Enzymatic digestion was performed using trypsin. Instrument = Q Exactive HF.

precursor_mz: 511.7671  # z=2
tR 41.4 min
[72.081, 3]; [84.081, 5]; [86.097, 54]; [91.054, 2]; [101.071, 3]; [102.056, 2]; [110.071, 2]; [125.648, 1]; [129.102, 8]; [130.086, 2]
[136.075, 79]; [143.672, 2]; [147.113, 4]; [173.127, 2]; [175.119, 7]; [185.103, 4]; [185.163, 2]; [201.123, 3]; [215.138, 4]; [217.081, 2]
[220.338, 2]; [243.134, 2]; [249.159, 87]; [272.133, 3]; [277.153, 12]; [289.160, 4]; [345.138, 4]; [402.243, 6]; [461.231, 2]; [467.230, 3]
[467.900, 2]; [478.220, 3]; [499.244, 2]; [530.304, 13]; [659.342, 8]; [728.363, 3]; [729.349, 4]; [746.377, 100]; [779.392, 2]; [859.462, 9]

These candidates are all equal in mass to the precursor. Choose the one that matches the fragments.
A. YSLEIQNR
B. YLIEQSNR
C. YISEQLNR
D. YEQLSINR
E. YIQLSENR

C fits best.

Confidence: 99%
Matched peaks: 86.097 (L/I immonium); 101.071 (Q immonium); 102.056 (E immonium); 136.075 (Y immonium); 173.127 (internal IS-CO); 175.119 (y_1); 201.123 (internal IS); 217.081 (internal SE); 249.159 (a_2); 272.133 (y_2-NH3); 277.153 (b_2); 289.160 (y_2); 345.138 (internal SEQ); 402.243 (y_3); 530.304 (y_4); 659.342 (y_5); 728.363 (y_6-H2O); 729.349 (y_6-NH3); 746.377 (y_6); 859.462 (y_7)